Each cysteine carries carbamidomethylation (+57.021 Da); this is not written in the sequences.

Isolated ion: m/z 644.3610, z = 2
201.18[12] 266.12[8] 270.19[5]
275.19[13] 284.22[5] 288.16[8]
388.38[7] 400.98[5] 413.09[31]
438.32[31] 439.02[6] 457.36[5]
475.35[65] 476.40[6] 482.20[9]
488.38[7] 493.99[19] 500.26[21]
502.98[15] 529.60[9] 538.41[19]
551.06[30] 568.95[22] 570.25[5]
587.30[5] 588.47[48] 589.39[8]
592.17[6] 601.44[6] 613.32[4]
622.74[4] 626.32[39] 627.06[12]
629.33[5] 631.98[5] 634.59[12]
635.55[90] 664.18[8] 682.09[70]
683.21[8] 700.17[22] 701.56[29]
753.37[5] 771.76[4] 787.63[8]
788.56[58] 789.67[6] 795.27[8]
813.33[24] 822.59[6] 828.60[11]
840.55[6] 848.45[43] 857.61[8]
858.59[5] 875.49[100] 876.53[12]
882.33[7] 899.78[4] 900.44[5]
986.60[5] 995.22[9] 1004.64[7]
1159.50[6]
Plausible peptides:
#1 (-17.03)-QTAESSLLSLKK 0.99
Precursor error: -0.6 ppm
Matched intensity: 64%
Organism: Oryza sativa
Neutral mass: 1286.707 Da
Residues the ladder does not order: Q1-T2
Labelled peaks:
201.18[12][?] 266.12[8][b3-H2O+] 270.19[5][?]
275.19[13][y2+] 284.22[5][b3+] 288.16[8][?]
388.38[7][y3+] 400.98[5][?] 413.09[31][b4+]
438.32[31][y8++] 439.02[6][?] 457.36[5][y4-H2O+]
475.35[65][y4+] 476.40[6][y4+ iso1] 482.20[9][b5-H2O+]
488.38[7][?] 493.99[19][y9-H2O++] 500.26[21][b5+]
502.98[15][y9++] 529.60[9][?] 538.41[19][y10++]
551.06[30][?] 568.95[22][?] 570.25[5][b6-NH3+]
587.30[5][b6+] 588.47[48][y5+] 589.39[8][y5+ iso1]
592.17[6][?] 601.44[6][?] 613.32[4][?]
622.74[4][?] 626.32[39][?] 627.06[12][?]
629.33[5][?] 631.98[5][?] 634.59[12][?]
635.55[90][precursor-H2O++] 664.18[8][?] 682.09[70][?]
683.21[8][?] 700.17[22][b7+] 701.56[29][y6+]
753.37[5][?] 771.76[4][?] 787.63[8][?]
788.56[58][y7+] 789.67[6][y7+ iso1] 795.27[8][b8-H2O+]
813.33[24][b8+] 822.59[6][?] 828.60[11][?]
840.55[6][?] 848.45[43][?] 857.61[8][y8-H2O+]
858.59[5][?] 875.49[100][y8+] 876.53[12][y8+ iso1]
882.33[7][b9-H2O+] 899.78[4][?] 900.44[5][b9+]
986.60[5][y9-H2O+] 995.22[9][?] 1004.64[7][y9+]
1159.50[6][?]

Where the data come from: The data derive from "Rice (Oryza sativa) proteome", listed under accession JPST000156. The sample analysed here came from Oryza sativa. Shotgun proteogenomics of undifferentiated cultured rice cells to build a proteome database that maps peptides to the rice genome and finds novel gene features. Tryptic digests were analysed unfractionated or after strong cation exchange or isoelectric focusing fractionation. Conditions of this sample: material: undifferentiated cultured cells; extract: tryptic digest. Proteolysis: trypsin. The measurements were made on LTQ Orbitrap. Low-resolution MS/MS; allow 0.5 m/z on fragment masses.